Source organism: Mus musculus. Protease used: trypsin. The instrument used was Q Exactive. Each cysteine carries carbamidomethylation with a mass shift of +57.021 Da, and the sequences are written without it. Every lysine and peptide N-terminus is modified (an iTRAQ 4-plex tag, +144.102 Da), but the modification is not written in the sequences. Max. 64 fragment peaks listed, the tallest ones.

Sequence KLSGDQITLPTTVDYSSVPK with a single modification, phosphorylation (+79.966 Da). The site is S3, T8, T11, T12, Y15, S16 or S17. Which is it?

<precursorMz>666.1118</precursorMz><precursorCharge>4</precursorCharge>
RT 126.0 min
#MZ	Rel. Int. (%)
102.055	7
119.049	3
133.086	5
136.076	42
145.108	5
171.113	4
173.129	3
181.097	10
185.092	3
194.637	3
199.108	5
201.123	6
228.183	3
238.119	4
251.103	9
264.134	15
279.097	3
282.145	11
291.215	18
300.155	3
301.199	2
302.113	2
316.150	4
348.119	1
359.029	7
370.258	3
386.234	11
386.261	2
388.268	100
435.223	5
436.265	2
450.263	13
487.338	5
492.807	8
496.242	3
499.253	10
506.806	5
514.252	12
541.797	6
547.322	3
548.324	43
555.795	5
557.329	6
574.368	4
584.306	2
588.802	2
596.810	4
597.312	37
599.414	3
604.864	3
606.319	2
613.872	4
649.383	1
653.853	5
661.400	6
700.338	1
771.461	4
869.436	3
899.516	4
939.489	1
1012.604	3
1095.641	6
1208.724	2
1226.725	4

The site of modification is S3; the peptide is KLS(ph)GDQITLPTTVDYSSVPK. b5++ at 435.223, b6++ at 499.253 and b7++ at 555.795 can be explained by S3 but not by T8. The evidence from b5++ at 435.223, b6++ at 499.253 and b7++ at 555.795 fits S3 and not T11. The assignment to S3 agrees with b5++ at 435.223, b6++ at 499.253 and b7++ at 555.795, while the assignment to T12 does not.

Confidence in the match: near certain, 99%
Peaks accounted for:
136.076  Y immonium
145.108  intact tag
171.113  int. PT-CO
173.129  int. TV-CO
181.097  int. PT-H2O
194.637  y2++
199.108  int. PT
201.123  int. TV
251.103  int. YS
279.097  int. DY
282.145  int. PTT-H2O
291.215  y1
300.155  int. PTT
316.150  int. TVD
370.258  y2-H2O
386.234  b5-H3PO4++
388.268  y2
435.223  b5++
450.263  b6-H3PO4++
487.338  y3
499.253  b6++
506.806  b7-H3PO4++
514.252  int. PTTVD
555.795  b7++
557.329  b8-H3PO4++
574.368  y4
597.312  b8-H2O++
599.414  b3-H3PO4
606.319  b8++
613.872  b9-H3PO4++
653.853  b9-H2O++
661.400  y5
771.461  b5-H3PO4
869.436  b5
899.516  b6-H3PO4
939.489  y7
1012.604  b7-H3PO4
1226.725  b9-H3PO4